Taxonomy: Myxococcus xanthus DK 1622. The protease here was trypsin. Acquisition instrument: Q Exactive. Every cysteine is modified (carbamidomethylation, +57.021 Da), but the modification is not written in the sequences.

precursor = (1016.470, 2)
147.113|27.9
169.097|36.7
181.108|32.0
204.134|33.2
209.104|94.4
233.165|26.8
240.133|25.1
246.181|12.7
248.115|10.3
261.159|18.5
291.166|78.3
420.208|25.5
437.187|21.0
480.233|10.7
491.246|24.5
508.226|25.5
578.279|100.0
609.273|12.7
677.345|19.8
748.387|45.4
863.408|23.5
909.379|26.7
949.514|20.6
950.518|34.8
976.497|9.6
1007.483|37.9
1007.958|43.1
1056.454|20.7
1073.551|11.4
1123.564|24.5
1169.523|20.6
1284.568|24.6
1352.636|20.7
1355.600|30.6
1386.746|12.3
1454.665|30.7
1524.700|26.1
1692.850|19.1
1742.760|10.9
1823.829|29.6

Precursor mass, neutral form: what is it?
From (m/z − 1.00728) × 2 we get 2030.925 Da.

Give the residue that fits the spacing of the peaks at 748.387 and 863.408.
Gap of 115.021 observed, consistent with residue mass 115.027 for aspartate (D).

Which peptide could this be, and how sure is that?
#1 HAGGNATANDFLDAVSAESGK (confidence 99%)

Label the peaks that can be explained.
147.113 [y1]; 204.134 [y2]; 291.166 [y3]; 420.208 [y4]; 491.246 [y5]; 578.279 [y6]; 677.345 [y7]; 748.387 [y8]; 863.408 [y9]; 976.497 [y10]; 1123.564 [y11]; 1352.636 [y13]; 1524.700 [y15]; 1823.829 [y19]; 209.104 [b2]; 437.187 [b5]; 508.226 [b6]; 609.273 [b7]; 909.379 [b10]; 1056.454 [b11]; 1169.523 [b12]; 1284.568 [b13]; 1355.600 [b14]; 1454.665 [b15]; 480.233 [y10-NH3^2]; 248.115 [b3-H2O]; 181.108 [a2]; 1007.958 [precursor-NH3^2]; 233.165 [int(FL-CO)]; 261.159 [int(FL)]

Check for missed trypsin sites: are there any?
No site was missed.